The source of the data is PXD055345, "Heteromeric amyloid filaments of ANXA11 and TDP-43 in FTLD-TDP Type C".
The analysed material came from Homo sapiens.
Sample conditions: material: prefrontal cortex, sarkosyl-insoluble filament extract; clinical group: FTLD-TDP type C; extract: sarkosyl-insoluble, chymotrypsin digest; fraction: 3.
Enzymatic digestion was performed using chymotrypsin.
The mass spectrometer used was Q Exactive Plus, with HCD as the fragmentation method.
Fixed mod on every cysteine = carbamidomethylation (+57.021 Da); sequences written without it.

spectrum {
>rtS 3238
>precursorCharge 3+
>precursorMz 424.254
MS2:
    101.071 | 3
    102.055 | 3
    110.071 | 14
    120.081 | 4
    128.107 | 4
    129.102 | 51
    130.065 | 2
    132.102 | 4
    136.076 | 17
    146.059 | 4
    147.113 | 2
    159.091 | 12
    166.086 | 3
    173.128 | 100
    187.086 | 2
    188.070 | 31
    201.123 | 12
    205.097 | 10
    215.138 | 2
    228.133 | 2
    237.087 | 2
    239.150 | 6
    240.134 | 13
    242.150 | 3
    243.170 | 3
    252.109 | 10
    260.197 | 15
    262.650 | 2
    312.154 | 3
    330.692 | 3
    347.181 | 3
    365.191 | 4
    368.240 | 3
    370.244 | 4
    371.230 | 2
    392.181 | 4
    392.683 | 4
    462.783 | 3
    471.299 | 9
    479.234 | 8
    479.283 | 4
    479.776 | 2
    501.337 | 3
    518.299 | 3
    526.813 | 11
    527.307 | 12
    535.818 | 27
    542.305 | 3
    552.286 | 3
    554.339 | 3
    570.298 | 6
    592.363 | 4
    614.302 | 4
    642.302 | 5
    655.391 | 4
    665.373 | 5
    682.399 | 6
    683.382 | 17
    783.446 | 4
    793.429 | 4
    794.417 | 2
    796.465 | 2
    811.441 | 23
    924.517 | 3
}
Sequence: SLEQRGVLQKL
ID confidence: 99%
Also possible: none close
Theoretical neutral mass: 1269.7405 Da
Backbone bonds with an ion: 6 of 10
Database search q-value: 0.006
From protein: NCK-interacting protein with SH3 domain (NCKIPSD, Q9NZQ3)
Species: Homo sapiens
Order not fixed by the main ion series: Q4-V7, L8-Q9
Peak assignments: 132.10 (y_1+), 260.20 (y_2+), 501.34 (y_4+), 471.30 (y_8++), 535.82 (y_9++), 592.36 (y_10++), 201.12 (b_2+), 243.17 (y_2-NH3+), 370.24 (y_3-H2O+), 371.23 (y_3-NH3+), 462.78 (y_8-NH3++), 526.81 (y_9-H2O++), 527.31 (y_9-NH3++), 312.15 (b_3-H2O+), 173.13 (a_2+), 101.07 (immonium Q), 102.06 (immonium E)